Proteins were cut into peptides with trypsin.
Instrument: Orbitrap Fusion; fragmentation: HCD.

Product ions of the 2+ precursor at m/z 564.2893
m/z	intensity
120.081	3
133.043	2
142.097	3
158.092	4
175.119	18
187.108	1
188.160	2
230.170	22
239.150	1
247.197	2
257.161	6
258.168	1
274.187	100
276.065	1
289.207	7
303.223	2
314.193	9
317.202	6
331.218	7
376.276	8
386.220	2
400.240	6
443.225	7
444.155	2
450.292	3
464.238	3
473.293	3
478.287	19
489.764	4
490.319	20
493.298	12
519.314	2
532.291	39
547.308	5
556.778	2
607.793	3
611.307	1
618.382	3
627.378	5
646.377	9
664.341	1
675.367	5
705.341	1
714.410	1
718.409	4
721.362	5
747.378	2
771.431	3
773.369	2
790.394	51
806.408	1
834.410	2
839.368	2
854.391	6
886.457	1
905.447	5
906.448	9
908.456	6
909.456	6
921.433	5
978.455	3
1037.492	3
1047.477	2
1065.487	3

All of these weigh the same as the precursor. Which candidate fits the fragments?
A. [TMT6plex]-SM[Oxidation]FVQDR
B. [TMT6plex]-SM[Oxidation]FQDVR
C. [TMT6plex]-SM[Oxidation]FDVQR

The answer is B. Count of matched b and y ions: 5 for A, 7 for B and 5 for C.

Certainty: 99%
Fragment ions: 120.08 -> imm F | 158.09 -> y1-NH3 | 175.12 -> y1 | 230.17 -> whole tag | 257.16 -> y2-NH3 | 274.19 -> y2 | 289.21 -> a1 | 317.20 -> b1 | 400.24 -> b2-CH4SO | 464.24 -> b2 | 532.29 -> parent-CH4SO^2+ | 547.31 -> b3-CH4SO | 611.31 -> b3 | 664.34 -> y5 | 675.37 -> b4-CH4SO | 747.38 -> y6-CH4SO | 790.39 -> b5-CH4SO | 854.39 -> b5
Probable second peptide in the scan: [TMT6plex]-TFPAC[Carbamidomethyl]DGSHNK[TMT6plex] (3+), giving 376.28 -> y1 | 478.29 -> b2 | 490.32 -> y2 | 627.38 -> y3 | 646.38 -> b4 | 714.41 -> y4 | 771.43 -> y5 | 806.41 -> b5 | 886.46 -> y6 | 921.43 -> b6 | 978.46 -> b7 | 1065.49 -> b8